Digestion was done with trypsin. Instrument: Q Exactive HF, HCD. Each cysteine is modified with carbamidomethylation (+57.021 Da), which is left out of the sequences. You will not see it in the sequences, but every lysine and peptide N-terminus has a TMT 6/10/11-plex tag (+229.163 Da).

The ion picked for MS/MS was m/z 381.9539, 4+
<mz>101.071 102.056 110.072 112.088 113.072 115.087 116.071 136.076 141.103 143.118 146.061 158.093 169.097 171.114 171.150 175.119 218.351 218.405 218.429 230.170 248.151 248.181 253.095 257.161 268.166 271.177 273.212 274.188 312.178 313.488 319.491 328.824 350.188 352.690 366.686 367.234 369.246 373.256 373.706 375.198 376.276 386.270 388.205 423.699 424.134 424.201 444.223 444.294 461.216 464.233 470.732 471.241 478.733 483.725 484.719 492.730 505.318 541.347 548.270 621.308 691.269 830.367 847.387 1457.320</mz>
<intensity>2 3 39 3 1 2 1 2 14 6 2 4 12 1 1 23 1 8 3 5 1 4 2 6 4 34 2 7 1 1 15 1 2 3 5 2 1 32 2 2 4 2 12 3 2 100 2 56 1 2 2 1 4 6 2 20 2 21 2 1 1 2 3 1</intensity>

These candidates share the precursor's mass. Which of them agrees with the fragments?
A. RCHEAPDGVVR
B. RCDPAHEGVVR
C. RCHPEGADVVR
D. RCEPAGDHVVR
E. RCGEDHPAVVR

E, RCGEDHPAVVR.

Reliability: 0.99
Fragment assignments: 102.056 = E immonium; 110.072 = H immonium; 112.088 = R-NH3 immonium; 141.103 = int. PA-CO; 143.118 = int. AV-CO; 158.093 = y1-NH3; 169.097 = int. PA; 171.114 = int. AV; 175.119 = y1; 230.170 = cleaved tag; 253.095 = int. DH; 257.161 = y2-NH3; 268.166 = int. PAV; 271.177 = y5++; 274.188 = y2; 328.824 = b6+++; 366.686 = b4++; 367.234 = int. PAVV; 373.256 = y3; 386.270 = b1; 424.201 = b5++; 444.294 = y4; 483.725 = b6-H2O++; 492.730 = b6++; 541.347 = y5; 830.367 = b5-NH3; 847.387 = b5